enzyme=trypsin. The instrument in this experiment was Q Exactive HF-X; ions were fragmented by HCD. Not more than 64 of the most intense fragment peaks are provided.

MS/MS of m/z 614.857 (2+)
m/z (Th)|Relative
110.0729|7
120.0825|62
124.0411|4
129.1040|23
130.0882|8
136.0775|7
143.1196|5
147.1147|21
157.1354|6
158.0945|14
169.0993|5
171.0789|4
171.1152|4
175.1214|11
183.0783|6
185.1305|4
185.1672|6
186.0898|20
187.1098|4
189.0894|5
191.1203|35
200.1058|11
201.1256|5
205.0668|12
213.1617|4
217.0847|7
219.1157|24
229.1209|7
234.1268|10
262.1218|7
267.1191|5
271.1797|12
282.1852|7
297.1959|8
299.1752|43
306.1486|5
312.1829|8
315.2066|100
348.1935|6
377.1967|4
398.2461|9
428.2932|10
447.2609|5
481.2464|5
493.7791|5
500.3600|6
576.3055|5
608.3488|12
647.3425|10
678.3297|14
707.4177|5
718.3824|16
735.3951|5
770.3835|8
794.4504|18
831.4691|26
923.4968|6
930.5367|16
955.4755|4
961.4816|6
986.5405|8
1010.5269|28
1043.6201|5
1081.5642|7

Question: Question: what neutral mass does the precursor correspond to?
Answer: (m/z − 1.00728) × 2 = 1227.699 Da.

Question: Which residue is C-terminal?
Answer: Lysine, i.e. K.

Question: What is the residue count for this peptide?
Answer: Residues: 12.

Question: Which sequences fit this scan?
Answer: NALVIAAEVNSK - firm

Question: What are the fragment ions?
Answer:
y1-18: 129.10
y1-17: 130.09
y1: 147.11
a2: 158.09
b2: 186.09
a3: 271.18
b3: 299.18
y3: 348.19
b4: 398.25
y4: 447.26
y5: 576.31
y6: 647.34
y7: 718.38
y8: 831.47
y9: 930.54
y10: 1043.62
Probable second peptide in the scan: FASESVYNAIK, 2+, precursor 614.82. Ions: b2 219.12, b3 306.15, y5 608.35, y6 707.42, y7 794.45, y8 923.50, y9 1010.53, y10 1081.56